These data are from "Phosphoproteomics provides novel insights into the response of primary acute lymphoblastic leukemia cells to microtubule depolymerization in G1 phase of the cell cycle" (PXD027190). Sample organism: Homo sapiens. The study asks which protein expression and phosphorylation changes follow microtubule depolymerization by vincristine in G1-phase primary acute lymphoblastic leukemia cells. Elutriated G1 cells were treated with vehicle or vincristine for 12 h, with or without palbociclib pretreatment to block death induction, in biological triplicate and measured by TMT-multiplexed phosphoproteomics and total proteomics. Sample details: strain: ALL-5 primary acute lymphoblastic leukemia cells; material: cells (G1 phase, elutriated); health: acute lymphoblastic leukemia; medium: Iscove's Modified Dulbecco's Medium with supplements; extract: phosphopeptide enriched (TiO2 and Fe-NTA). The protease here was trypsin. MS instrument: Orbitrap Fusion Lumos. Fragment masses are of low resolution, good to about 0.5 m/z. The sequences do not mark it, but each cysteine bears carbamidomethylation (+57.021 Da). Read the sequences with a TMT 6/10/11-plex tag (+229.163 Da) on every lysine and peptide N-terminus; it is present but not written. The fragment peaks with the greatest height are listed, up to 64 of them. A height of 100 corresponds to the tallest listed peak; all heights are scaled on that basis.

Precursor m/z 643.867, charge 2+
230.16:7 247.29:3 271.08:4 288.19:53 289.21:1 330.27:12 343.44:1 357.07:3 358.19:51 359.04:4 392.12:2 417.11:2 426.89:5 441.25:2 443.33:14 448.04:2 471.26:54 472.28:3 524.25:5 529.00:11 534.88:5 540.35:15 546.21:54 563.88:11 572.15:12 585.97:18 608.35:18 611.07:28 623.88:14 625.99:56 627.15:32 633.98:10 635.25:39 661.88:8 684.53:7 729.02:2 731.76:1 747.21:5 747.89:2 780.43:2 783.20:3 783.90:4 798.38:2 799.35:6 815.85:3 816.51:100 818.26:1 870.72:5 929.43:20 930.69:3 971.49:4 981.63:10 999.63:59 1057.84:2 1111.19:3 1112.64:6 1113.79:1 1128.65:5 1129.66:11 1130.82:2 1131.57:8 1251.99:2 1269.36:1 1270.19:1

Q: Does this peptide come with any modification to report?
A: Negative.

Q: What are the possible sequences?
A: LQAAQEELR 95%

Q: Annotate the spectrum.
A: 271.08 (y2-NH3), 288.19 (y2), 443.33 (a2), 471.26 (b2), 472.28 (b2 iso1), 524.25 (b3-H2O), 546.21 (y4), 635.25 (precursor-H2O 2+), 798.38 (y7-H2O), 799.35 (y7-NH3), 816.51 (y7), 971.49 (a7), 981.63 (b7-H2O), 999.63 (b7), 1112.64 (b8), 1113.79 (b8 iso1)

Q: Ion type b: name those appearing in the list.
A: b2, b7 and b8.

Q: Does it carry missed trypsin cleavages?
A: No missed sites.